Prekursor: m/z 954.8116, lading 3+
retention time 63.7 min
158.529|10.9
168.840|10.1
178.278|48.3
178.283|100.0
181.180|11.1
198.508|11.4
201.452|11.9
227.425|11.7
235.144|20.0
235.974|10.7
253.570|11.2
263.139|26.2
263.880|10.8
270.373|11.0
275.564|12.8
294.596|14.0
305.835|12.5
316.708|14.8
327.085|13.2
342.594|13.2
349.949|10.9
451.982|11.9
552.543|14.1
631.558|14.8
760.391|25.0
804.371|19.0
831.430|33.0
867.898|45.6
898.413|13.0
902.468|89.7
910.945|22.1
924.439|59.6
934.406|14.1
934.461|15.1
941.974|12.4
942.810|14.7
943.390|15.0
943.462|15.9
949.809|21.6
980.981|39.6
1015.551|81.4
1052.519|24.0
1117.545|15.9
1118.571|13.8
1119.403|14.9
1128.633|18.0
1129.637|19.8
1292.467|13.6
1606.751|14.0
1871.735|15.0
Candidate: YVSFMAEQSHQLGQQIIAAESNGVVR
Est. probability: 90%
Elemental formula: C124H196N36O40S
Theoretical neutral mass: 2861.4130 Da
Intensity explained: 41%
Bonds covered: 6 of 25
Protein match: Polyketide synthase PksR (pksR, O31784)
Position in protein: 323-348
Species: Bacillus subtilis
Neutral mass: 2861.413 Da
Fragment matches: a2 (235.144), b2 (263.139), y7 (760.391), y8 (831.430), b15²⁺ (867.898), y9 (902.468), b16²⁺ (924.439), b17²⁺ (980.981), y10 (1015.551), y11 (1128.633), y11 isotope (1129.637)

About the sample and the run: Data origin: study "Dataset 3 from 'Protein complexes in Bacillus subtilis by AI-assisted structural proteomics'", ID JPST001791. The sample was taken from Bacillus subtilis subsp. subtilis str. 168. Proteins were cut into peptides with trypsin. Measurements were performed with Orbitrap Fusion Lumos as the instrument.